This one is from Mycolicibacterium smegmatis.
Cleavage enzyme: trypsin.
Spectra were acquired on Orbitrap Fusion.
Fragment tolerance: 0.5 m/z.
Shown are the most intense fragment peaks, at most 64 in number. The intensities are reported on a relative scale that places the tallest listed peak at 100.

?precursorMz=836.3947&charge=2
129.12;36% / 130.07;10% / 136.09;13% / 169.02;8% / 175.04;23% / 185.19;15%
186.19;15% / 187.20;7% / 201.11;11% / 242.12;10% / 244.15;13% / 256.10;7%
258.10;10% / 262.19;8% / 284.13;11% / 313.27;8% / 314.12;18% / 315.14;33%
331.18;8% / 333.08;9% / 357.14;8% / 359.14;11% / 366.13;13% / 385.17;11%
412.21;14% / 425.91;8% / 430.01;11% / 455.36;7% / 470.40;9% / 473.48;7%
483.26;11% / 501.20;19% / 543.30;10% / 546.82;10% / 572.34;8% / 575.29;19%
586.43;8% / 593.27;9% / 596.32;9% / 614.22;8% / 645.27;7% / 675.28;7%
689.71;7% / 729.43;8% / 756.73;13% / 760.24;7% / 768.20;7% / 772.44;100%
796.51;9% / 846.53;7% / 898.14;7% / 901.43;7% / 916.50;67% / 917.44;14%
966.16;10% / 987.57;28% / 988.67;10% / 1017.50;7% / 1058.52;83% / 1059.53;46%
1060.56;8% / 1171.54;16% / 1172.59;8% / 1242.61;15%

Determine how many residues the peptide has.
Peptide length = 17 residues.

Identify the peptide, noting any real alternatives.
#1 ADGGEAIAAPEDELASR: 99%

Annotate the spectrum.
{"y10": 1058.52, "y8": 916.50, "y10 isotope": 1059.53, "y3-H2O": 315.14, "y9": 987.57, "y1": 175.04, "y5": 575.29, "b6": 501.20, "y11": 1171.54, "y12": 1242.61, "b5-H2O": 412.21, "y8 isotope": 917.44, "b3": 244.15, "b6-H2O": 483.26, "b4-NH3": 284.13, "y9 isotope": 988.67, "y3": 333.08, "b7-H2O": 596.32, "b2-H2O": 169.02, "y11++ or a7": 586.43, "b7": 614.22, "y2": 262.19, "y11 isotope": 1172.59}

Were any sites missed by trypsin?
No.